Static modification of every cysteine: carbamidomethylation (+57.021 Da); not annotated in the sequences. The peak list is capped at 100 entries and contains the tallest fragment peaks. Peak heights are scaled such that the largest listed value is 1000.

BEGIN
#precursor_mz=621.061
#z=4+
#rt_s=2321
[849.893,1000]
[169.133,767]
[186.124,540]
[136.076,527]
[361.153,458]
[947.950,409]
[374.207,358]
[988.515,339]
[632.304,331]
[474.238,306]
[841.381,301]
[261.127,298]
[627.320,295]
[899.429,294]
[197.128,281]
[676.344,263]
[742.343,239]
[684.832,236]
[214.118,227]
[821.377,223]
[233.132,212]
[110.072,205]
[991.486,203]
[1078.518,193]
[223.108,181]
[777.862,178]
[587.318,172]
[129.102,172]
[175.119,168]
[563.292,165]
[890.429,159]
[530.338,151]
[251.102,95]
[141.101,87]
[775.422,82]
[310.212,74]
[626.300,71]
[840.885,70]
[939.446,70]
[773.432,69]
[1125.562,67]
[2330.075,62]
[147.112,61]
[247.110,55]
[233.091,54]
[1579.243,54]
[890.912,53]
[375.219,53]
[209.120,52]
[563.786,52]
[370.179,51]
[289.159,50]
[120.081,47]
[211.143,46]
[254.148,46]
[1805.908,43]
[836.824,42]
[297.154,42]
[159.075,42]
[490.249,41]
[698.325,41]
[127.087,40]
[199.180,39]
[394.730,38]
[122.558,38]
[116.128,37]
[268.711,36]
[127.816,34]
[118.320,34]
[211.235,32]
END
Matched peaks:
175.119,y(1)
289.159,y(2)
530.338,y(4)
773.432,y(6)
988.515,y(8)
1125.562,y(9)
563.292,y(9) 2+
627.320,y(11) 2+
684.832,y(12) 2+
742.343,y(13) 2+
777.862,y(14) 2+
821.377,y(15) 2+
849.893,y(16) 2+
899.429,y(17) 2+
947.950,y(18) 2+
632.304,y(18) 3+
214.118,b(2)
361.153,b(3)
474.238,b(4)
587.318,b(5)
840.885,y(16)-H2O 2+
841.381,y(16)-NH3 2+
890.429,y(17)-H2O 2+
890.912,y(17)-NH3 2+
939.446,y(18)-NH3 2+
297.154,b(3)-CH4SO
186.124,a(2)
159.075,internal-SA
169.133,internal-PV-CO
197.128,internal-PV
211.143,internal-LP
233.132,internal-M[Oxidation]L-CO
247.110,internal-VM[Oxidation]
254.148,internal-PVG
261.127,internal-M[Oxidation]L
310.212,internal-LPV
374.207,internal-M[Oxidation]LL
110.072,imm. H
Top hit: NVM[Oxidation]LLPVGSADDGAHSQNEKLNR
Certainty: 0.99
Modified residues: oxidation on M3
Molecular formula: C102H169N33O37S
Explained intensity: 76%
Backbone bonds with an ion: 17 of 22
Source protein: Cytosolic non-specific dipeptidase (CNDP2, Q96KP4)
Protein positions: 431-453
Precursor neutral mass: 2480.215 Da
Residues the ladder does not order: N1-V2, G13-A14, S16-Q17, N18-E19, K20-L21
Likely also present: YSTDVSVDEVK/2 at m/z 621.30, with y(1) 147.112, b(2) 251.102, y(4) 490.249, y(7) 775.422, y(9) 991.486, y(10) 1078.518

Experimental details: The sample derives from Homo sapiens. Recorded for this sample: run type: fraction series; material: kidney cortex biopsy, pooled; fraction: gel slice 13. The peptides come from proteins digested with trypsin. Mass spectrometer: Q Exactive HF.